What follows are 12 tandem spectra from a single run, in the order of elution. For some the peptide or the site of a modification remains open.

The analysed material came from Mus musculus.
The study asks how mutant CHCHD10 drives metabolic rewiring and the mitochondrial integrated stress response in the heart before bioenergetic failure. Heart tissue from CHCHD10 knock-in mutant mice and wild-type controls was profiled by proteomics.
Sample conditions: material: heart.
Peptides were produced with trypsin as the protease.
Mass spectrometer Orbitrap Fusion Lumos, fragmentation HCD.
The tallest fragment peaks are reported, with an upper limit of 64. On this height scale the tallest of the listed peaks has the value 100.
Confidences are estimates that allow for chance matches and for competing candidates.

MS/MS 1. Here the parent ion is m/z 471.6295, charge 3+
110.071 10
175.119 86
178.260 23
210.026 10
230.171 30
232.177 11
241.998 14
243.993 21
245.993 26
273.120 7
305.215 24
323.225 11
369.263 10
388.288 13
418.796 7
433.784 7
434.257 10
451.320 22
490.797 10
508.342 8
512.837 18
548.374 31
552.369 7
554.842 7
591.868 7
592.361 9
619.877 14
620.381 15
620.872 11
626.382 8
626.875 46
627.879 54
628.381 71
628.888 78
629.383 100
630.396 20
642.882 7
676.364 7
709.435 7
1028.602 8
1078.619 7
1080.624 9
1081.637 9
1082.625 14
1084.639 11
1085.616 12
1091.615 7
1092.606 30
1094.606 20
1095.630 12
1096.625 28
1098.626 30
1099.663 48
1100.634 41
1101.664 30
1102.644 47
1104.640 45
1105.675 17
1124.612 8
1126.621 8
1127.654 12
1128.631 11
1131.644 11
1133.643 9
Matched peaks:
175.119,y1 +R
676.364,y6
369.263,b1^2+ +[TMTpro]-K[TMTpro]
418.796,b2^2+ +V
512.837,b4^2+ +TS
273.120,y2-17
305.215,whole tag
Sequences that fit:
* [TMTpro]-K[TMTpro]VTSVDR - high, 90%
Chemical formula: C49[13C]14H111N13[15N]4O18 | Calculated mass: 1411.8644 Da | Bonds covered: 4 of 6

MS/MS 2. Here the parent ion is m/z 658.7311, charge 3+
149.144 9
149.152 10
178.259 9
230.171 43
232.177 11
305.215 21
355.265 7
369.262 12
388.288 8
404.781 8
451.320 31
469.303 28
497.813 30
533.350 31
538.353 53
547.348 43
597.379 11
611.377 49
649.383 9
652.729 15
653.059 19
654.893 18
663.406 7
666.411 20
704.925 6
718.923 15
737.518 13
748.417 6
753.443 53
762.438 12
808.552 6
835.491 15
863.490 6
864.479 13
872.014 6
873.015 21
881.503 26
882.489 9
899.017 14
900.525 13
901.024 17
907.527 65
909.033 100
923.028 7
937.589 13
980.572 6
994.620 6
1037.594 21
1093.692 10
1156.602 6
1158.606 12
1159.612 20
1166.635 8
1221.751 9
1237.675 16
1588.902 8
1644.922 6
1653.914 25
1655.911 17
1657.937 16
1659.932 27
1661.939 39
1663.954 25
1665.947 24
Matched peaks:
451.320,y1 +K[TMTpro]
538.353,y2 +S
666.411,y3 +Q
753.443,y4 +S
881.503,y5 +Q
980.572,y6 +V
1037.594,y7 +G
1166.635,y8 +E
1237.675,y9 +A
737.518,b1 +[TMTpro]-K[TMTpro]
369.262,b1^2+
808.552,b2 +A
404.781,b2^2+
937.589,b3 +E
469.303,b3^2+
994.620,b4 +G
497.813,b4^2+
1093.692,b5 +V
547.348,b5^2+
1221.751,b6 +Q
611.377,b6^2+
654.893,b7^2+ +S
718.923,b8^2+ +Q
762.438,b9^2+ +S
649.383,y3-17
863.490,y5-18
864.479,y5-17
652.729,precursor-18^3+
653.059,precursor-17^3+
305.215,whole tag
Sequences that fit:
* [TMTpro]-K[TMTpro]AEGVQSQSK[TMTpro] - very high, 99%
Chemical formula: C67[13C]21H151N17[15N]6O26 | Calculated mass: 1973.1727 Da | Bonds covered: 9 of 9

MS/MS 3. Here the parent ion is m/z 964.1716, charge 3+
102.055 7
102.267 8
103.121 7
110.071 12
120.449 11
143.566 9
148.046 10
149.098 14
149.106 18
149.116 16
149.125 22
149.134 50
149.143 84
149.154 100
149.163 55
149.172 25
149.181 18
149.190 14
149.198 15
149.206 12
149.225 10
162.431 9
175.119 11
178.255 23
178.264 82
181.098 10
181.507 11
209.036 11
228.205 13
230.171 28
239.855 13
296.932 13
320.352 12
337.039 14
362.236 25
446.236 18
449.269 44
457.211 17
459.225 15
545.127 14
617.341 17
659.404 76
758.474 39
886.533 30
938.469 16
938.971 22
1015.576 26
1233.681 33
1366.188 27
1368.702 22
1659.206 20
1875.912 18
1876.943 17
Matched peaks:
175.119,y1 +R
446.236,y4 +SSP
1233.681,y8
617.341,y8^2+
1875.912,y14
938.469,y14^2+
362.236,b1 +[TMTpro]-G
449.269,b2 +S
659.404,b4 +PI
758.474,b5 +V
886.533,b6 +Q
1015.576,b7 +E
102.055,imm(E)
938.971,y14^2+ M+1
Sequences that fit:
* [TMTpro]-GSPIVQEPEEASEPK[TMTpro]EESSPR - high, 90%
Chemical formula: C111[13C]14H202N28[15N]4O45 | Calculated mass: 2889.4853 Da | Bonds covered: 9 of 20

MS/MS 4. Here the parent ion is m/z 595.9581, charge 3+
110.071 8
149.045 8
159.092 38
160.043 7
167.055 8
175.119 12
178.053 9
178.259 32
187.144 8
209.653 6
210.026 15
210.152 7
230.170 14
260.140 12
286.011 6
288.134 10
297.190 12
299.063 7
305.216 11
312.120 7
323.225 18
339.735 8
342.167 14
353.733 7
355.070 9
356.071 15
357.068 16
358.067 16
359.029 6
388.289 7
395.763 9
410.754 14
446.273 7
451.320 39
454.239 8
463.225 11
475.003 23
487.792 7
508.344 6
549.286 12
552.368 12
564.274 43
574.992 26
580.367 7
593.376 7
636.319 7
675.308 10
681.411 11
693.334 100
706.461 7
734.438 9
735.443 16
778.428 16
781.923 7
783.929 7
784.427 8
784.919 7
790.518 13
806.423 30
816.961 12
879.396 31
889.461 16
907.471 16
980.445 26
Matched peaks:
175.119,y1 +R
463.225,y4 +NSS
564.274,y5 +T
879.396,y7 +WE
980.445,y8 +T
549.286,b2 +[TMTpro]-ED
636.319,b3 +S
693.334,b4 +G
806.423,b5 +I
907.471,b6 +T
675.308,y6-18
889.461,b6-18
778.428,a5
159.092,imm(W)
305.216,whole tag
Sequences that fit:
* [TMTpro]-EDSGITWETNSSR - very high, 99%
Chemical formula: C68[13C]7H117N19[15N]2O29 | Calculated mass: 1784.8502 Da | Bonds covered: 8 of 12

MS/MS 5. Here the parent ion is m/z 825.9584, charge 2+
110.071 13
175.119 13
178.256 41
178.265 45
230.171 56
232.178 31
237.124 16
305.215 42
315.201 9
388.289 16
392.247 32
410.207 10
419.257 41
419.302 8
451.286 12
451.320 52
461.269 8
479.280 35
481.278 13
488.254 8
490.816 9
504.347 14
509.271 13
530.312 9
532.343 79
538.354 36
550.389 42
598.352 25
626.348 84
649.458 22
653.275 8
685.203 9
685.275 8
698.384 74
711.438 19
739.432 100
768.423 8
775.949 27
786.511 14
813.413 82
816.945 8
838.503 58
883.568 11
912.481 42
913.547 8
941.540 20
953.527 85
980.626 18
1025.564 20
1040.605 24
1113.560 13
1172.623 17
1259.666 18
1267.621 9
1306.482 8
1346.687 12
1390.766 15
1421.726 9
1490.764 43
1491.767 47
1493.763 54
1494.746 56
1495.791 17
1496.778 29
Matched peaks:
451.320,y1 +K[TMTpro]
538.354,y2 +S
698.384,y3 +C[Carbamidomethyl]
813.413,y4 +D
912.481,y5 +V
1025.564,y6 +L
1172.623,y7 +F
1259.666,y8 +S
392.247,b1 +[TMTpro]-S
479.280,b2 +S
626.348,b3 +F
739.432,b4 +L
838.503,b5 +V
953.527,b6 +D
1113.560,b7 +C[Carbamidomethyl]
461.269,b2-18
451.286,a2
598.352,a3
711.438,a4
816.945,precursor-18^2+
305.215,whole tag
Sequences that fit:
* [TMTpro]-SSFLVDC[Carbamidomethyl]SK[TMTpro] - very high, 99%
Chemical formula: C60[13C]14H121N13[15N]4O22S | Calculated mass: 1649.8944 Da | Bonds covered: 8 of 8

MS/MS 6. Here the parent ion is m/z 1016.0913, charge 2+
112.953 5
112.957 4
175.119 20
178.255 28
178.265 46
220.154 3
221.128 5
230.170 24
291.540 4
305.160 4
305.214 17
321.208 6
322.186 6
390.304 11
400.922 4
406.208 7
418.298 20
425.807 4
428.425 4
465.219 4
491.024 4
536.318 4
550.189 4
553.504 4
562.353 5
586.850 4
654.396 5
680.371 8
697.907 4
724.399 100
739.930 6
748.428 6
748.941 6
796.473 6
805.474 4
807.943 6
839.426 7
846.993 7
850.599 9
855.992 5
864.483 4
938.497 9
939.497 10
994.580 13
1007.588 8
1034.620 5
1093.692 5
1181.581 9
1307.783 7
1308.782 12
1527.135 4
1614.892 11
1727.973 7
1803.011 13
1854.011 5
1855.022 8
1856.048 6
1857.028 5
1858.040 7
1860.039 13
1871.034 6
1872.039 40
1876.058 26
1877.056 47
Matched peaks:
175.119,y1 +R
322.186,y2 +F
536.318,y4 +LT
724.399,y6 +ST
839.426,y7 +D
938.497,y8 +V
1181.581,y10 +NE
418.298,b1 +[TMTpro]-I
850.599,b2 +K[TMTpro]
1093.692,b4 +NE
1307.783,b6 +VD
654.396,b6^2+
697.907,b7^2+ +S
748.428,b8^2+ +T
305.160,y2-17
406.208,y3-17
846.993,b10-17^2+
390.304,a1
1007.588,precursor-17^2+
305.214,whole tag
939.497,y8 M+1
Sequences that fit:
* [TMTpro]-IK[TMTpro]NEVDSTLTFR - very high, 99%
Chemical formula: C78[13C]14H153N19[15N]4O27 | Calculated mass: 2030.1657 Da | Bonds covered: 9 of 11

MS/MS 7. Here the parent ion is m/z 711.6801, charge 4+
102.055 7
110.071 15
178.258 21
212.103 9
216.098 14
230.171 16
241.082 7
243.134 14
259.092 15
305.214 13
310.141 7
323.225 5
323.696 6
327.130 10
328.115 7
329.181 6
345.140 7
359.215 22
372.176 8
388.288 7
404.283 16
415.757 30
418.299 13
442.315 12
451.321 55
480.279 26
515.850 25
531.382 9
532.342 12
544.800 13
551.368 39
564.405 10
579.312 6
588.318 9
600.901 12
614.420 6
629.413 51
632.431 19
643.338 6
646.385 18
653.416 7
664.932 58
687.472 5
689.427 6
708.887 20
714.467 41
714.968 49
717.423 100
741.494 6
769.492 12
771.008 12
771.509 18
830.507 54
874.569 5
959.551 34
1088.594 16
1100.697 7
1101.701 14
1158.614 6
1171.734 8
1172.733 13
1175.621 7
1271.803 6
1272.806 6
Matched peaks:
451.321,y1 +K[TMTpro]
442.315,y2^2+ +K[TMTpro]
515.850,y3^2+ +F
551.368,y4^2+ +A
600.901,y5^2+ +V
629.413,y6^2+ +G
664.932,y7^2+ +A
714.467,y8^2+ +V
771.008,y9^2+ +L
404.283,b1 +[TMTpro]-V
532.342,b2 +Q
646.385,b4 +GG
717.423,b5 +A
830.507,b6 +L
959.551,b7 +E
1088.594,b8 +E
1175.621,b9 +S
689.427,a5
216.098,int. SQ
241.082,int. EE-18
243.134,int. LE
259.092,int. EE
327.130,int. ESQ-18
329.181,int. SQL
345.140,int. ESQ
372.176,int. LEE
102.055,imm(E)
305.214,whole tag
714.968,y8^2+ M+1
771.509,y9^2+ M+1
Sequences that fit:
* [TMTpro]-VQGGALEESQLVAGVAFK[TMTpro]K[TMTpro] - very high, 99%
Chemical formula: C110[13C]21H218N26[15N]6O36 | Calculated mass: 2842.6738 Da | Bonds covered: 17 of 18

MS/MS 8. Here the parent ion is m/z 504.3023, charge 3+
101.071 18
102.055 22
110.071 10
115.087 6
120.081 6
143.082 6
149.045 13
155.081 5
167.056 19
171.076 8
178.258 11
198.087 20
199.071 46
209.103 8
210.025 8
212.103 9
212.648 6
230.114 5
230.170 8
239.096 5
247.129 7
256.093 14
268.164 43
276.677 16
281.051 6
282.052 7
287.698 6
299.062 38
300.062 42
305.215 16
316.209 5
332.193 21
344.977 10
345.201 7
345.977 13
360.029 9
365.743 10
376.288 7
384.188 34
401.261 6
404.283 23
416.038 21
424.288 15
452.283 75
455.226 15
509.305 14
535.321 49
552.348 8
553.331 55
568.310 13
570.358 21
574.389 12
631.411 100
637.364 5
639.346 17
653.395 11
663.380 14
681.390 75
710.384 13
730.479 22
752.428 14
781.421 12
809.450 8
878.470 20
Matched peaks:
553.331,y4
681.390,y5 +Q
809.450,y6 +Q
535.321,y4-18
101.071,imm(Q)
110.071,imm(H)
Sequences that fit:
* [TMTpro]-LRQQQLQHR - low, 40%
* [TMTpro]-LRQQQIQHR - low, 40%
* other - very low, 20%

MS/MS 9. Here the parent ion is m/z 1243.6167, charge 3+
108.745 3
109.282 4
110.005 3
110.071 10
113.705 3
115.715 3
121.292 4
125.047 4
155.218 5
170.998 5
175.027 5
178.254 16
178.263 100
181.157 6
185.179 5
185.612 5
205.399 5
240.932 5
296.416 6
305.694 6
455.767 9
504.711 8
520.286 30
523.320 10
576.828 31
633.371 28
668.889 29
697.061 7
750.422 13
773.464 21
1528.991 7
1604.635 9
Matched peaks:
523.320,b2 +[TMTpro]-AF
773.464,b4 +IH
455.767,b5^2+ +H
520.286,b6^2+ +E
576.828,b7^2+ +L
633.371,b8^2+ +L
668.889,b9^2+ +A
750.422,b10^2+ +Y
110.071,imm(H)
Sequences that fit:
* [TMTpro]-AFIHHELLAYLYSSADQSSLMEESAEQAQR - high, 90%
Chemical formula: C157[13C]7H251N41[15N]2O54S | Calculated mass: 3727.8113 Da | Bonds covered: 8 of 29

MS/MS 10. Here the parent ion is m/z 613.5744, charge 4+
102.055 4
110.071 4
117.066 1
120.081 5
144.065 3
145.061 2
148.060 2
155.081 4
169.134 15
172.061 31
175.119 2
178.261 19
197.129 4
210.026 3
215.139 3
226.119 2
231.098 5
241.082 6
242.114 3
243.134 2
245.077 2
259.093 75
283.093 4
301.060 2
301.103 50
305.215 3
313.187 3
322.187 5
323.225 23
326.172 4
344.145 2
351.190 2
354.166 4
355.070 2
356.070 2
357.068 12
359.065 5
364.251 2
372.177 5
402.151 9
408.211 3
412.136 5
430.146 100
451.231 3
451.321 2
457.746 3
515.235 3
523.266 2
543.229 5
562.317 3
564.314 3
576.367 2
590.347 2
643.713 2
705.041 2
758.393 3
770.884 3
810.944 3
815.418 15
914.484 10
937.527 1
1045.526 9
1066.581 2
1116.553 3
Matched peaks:
175.119,y1 +R
322.187,y2 +F
451.231,y3 +E
226.119,y3^2+
564.314,y4 +L
351.190,y5^2+ +H
758.393,y6 +G
815.418,y7 +G
408.211,y7^2+
914.484,y8 +V
457.746,y8^2+
1045.526,y9 +M
523.266,y9^2+
1116.553,y10 +A
364.251,a1
102.055,imm(E)
110.071,imm(H)
120.081,imm(F)
305.215,whole tag
Sequences that fit:
* [TMTpro]-SGPVEDFVSLAMVGGHLEFR - high, 90%
Chemical formula: C104[13C]7H172N26[15N]2O32S | Calculated mass: 2450.2589 Da | Bonds covered: 10 of 19

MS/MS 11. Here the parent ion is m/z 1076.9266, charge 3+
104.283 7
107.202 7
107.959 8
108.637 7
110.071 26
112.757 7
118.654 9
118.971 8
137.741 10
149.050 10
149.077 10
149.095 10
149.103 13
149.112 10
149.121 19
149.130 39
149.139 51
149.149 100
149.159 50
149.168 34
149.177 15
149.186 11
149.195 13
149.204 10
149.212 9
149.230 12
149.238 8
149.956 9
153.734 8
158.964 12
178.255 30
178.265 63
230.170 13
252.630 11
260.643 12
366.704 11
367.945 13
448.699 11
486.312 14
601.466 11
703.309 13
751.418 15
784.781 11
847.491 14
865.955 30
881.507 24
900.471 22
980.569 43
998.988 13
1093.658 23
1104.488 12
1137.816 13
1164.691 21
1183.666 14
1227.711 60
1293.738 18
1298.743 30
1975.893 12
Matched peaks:
1227.711,y12
1298.743,y13 +A
881.507,b5
980.569,b6 +V
1093.658,b7 +I
1164.691,b8 +A
1293.738,b9 +E
751.418,b11^2+ +HA
865.955,b13^2+ +ND
900.471,b14-18^2+
110.071,imm(H)
Sequences that fit:
* [TMTpro]-FQSTLVIAEHANDSLAPITLNTITAAGR - high, 90%
Chemical formula: C136[13C]7H235N37[15N]2O45 | Calculated mass: 3227.7475 Da | Bonds covered: 9 of 27

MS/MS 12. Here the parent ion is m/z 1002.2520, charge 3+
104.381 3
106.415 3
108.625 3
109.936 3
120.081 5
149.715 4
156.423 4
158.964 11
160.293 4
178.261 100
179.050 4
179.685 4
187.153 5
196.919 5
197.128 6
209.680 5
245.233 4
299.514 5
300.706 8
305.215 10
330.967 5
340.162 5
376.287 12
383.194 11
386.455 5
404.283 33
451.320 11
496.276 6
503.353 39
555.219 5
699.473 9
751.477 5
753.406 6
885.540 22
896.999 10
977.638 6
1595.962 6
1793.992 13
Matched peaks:
451.320,y1 +K[TMTpro]
751.477,y4 +SGR
977.638,y6 +LL
896.999,y13^2+
404.283,b1 +[TMTpro]-V
503.353,b2 +V
699.473,b4 +PV
885.540,b6 +AD
376.287,a1
340.162,int. PNQ
383.194,int. PVAD
496.276,int. PVADI
120.081,imm(F)
305.215,whole tag
Sequences that fit:
* [TMTpro]-VVPVADIITPNQFEAELLSGRK[TMTpro] - high, 90%
Chemical formula: C124[13C]14H228N30[15N]4O39 | Calculated mass: 3003.7254 Da | Bonds covered: 8 of 21